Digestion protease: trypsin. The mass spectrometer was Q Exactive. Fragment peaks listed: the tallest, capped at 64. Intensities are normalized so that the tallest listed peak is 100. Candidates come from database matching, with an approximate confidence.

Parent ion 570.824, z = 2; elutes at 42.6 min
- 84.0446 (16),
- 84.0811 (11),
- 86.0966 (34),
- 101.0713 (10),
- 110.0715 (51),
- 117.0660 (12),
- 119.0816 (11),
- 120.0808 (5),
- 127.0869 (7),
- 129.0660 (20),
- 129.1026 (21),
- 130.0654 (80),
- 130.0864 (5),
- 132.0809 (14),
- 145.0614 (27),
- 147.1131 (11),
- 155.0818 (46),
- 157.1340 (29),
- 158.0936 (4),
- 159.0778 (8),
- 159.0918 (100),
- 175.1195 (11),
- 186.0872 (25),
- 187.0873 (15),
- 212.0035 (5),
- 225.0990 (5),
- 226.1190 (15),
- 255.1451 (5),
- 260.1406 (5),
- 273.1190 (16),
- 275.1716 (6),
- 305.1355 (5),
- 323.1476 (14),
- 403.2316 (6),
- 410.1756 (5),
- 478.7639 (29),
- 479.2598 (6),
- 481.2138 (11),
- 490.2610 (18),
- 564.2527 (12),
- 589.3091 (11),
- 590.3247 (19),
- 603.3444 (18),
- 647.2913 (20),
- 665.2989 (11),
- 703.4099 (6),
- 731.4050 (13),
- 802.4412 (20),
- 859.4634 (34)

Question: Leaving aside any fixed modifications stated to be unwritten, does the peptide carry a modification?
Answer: None.

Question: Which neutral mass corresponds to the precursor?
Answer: The calculation (m/z − 1.00728) × 2 returns 1139.633 Da.

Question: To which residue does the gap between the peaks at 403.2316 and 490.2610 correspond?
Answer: Difference 87.0294, in line with serine (S) (residue mass 87.0320).

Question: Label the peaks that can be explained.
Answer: 86.0966 imm(L/I), 859.4634 y11, 478.7639 y12++, 157.1340 a2, 186.0872 int GAG, 129.1026 y1-H2O, 802.4412 y10, 490.2610 y6, 603.3444 y7, 273.1190 int SGAG, 226.1190 int PGA, 731.4050 y9, 84.0811 imm(K-NH3), 147.1131 y1, 275.1716 y3, 403.2316 y5, 130.0864 y1-NH3

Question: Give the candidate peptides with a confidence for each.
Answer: AIPGAGALSGAGAK (99%)

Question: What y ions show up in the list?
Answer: y1, y3, y5, y6, y7, y9, y10, y11 and y12.

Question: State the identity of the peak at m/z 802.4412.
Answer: At m/z 802.4412: y10, corresponding to the last 10 residues (AGALSGAGAK), charge 1+.

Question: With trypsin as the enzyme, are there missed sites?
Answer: None present.